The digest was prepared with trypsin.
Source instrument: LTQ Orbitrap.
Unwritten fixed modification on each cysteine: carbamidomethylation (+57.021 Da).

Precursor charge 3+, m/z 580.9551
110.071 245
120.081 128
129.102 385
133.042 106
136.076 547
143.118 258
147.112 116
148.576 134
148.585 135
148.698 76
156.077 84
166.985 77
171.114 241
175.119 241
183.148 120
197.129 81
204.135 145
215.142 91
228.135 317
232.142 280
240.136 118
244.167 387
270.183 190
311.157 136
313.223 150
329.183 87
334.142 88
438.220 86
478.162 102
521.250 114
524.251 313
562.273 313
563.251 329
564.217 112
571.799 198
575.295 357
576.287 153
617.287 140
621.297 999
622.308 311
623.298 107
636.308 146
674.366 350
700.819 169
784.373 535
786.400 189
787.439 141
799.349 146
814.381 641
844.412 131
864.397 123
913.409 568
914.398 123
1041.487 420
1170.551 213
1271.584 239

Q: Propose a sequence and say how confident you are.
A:
- LGGLETEKEYPYEGR (confident)

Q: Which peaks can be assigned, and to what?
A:
- Y immonium, 136.076
- a2, 143.118
- b2, 171.114
- y1, 175.119
- b3, 228.135
- y2, 232.142
- y5++, 311.157
- y8++, 521.250
- y4, 524.251
- y5, 621.297
- y10++, 636.308
- y11++, 700.819
- y6, 784.373
- y14++, 814.381
- y7, 913.409
- y8, 1041.487
- y9, 1170.551
- y10, 1271.584

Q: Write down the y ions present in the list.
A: y1, y2, y4, y5, y6, y7, y8, y9, y10, y11 and y14.

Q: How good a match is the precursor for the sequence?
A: The calculated value is m/z 580.9528, and the resulting error is +3.9 ppm.

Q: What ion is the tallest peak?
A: That's y5 at m/z 621.297, in other words the last 5 residues (PYEGR), charge 1+.